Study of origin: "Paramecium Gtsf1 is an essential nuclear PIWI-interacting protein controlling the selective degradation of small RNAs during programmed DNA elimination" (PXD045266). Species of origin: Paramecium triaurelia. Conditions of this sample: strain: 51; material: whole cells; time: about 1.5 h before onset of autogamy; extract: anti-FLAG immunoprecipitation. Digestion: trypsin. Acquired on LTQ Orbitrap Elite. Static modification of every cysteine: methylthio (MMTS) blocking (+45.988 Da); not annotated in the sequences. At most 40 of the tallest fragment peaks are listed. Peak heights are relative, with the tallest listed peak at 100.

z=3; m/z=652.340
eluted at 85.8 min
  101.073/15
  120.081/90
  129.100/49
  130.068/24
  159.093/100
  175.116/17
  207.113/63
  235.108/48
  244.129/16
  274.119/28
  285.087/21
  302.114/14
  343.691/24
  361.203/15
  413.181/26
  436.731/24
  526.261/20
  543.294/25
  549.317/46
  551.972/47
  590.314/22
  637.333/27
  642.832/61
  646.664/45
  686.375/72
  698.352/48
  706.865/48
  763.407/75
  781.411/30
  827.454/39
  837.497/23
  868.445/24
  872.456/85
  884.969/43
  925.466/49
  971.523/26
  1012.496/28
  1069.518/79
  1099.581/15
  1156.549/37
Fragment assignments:
549.317: y4
686.375: y5
343.691: y5 2+
872.456: y6
436.731: y6 2+
971.523: y7
1099.581: y8
642.832: y10 2+
706.865: y11 2+
763.407: y12 2+
827.454: y13 2+
551.972: y13 3+
884.969: y14 2+
590.314: y14 3+
302.114: b2
543.294: b4
698.352: y11-NH3 2+
413.181: b3-NH3
274.119: a2
646.664: p-NH3 3+
244.129: internal DK
120.081: immonium F
159.093: immonium W
Putative peptide: WDKLQGQQVWHNIFR
Estimated confidence: very strong
PTMs: none
Elemental formula: C91H131N27O22
Measured neutral mass: 1953.998 Da